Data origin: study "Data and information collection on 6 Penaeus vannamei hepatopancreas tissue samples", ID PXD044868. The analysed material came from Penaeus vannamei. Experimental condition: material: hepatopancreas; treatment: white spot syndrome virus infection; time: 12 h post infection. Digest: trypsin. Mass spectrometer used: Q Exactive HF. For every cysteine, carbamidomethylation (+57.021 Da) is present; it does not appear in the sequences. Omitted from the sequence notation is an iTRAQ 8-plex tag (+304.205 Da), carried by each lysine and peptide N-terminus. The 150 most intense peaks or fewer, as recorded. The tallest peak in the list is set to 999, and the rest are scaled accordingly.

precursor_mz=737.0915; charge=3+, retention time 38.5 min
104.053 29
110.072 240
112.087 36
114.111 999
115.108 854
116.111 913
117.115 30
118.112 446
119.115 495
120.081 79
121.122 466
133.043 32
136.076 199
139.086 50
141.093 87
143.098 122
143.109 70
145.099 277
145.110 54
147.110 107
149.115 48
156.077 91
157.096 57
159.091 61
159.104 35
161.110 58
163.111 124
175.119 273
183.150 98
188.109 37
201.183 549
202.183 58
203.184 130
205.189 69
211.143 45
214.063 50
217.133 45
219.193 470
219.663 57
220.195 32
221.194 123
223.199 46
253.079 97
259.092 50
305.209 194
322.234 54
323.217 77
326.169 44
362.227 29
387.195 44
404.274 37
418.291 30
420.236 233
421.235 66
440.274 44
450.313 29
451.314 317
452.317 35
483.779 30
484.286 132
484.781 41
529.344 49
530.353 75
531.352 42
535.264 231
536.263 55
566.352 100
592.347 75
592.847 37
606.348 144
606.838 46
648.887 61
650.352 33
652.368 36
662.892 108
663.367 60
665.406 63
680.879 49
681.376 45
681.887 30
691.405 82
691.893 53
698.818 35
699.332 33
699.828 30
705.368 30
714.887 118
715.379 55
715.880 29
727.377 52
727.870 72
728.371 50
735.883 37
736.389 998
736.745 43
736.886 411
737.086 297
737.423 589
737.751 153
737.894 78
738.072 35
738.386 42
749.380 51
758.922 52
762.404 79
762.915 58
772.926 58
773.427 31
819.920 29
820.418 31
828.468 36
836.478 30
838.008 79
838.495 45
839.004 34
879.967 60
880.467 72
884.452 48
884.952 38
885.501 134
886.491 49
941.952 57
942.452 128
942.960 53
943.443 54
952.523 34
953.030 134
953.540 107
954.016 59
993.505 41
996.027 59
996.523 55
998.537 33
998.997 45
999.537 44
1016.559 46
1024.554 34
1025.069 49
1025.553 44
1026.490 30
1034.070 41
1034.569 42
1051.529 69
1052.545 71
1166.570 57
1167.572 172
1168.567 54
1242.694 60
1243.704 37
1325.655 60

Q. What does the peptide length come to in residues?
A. Residues: 11.

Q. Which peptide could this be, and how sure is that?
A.
* DDKPFLGYVDK 99%

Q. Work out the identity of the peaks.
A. 114.111 (reporter ion) | 115.108 (reporter ion) | 116.111 (reporter ion) | 117.115 (reporter ion) | 118.112 (reporter ion) | 119.115 (reporter ion) | 121.122 (reporter ion) | 136.076 (immonium Y) | 305.209 (tag ion) | 420.236 (b1) | 421.235 (b1 M+1) | 451.314 (y1) | 452.317 (y1 M+1) | 484.286 (b3++) | 535.264 (b2) | 536.263 (b2 M+1) | 566.352 (y2) | 606.348 (b5++) | 662.892 (b6++) | 665.406 (y3) | 691.405 (b7++) | 737.086 (p+++) | 737.423 (p+++ M+1) | 737.751 (p+++ M+2) | 772.926 (b8++) | 773.427 (b8++ M+1) | 828.468 (y4) | 838.008 (y9++) | 879.967 (b10++) | 880.467 (b10++ M+1) | 885.501 (y5) | 1242.694 (y8) | 1243.704 (y8 M+1)

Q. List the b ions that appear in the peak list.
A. b1, b2, b3, b5, b6, b7, b8 and b10.

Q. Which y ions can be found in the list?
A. y1, y2, y3, y4, y5, y8 and y9.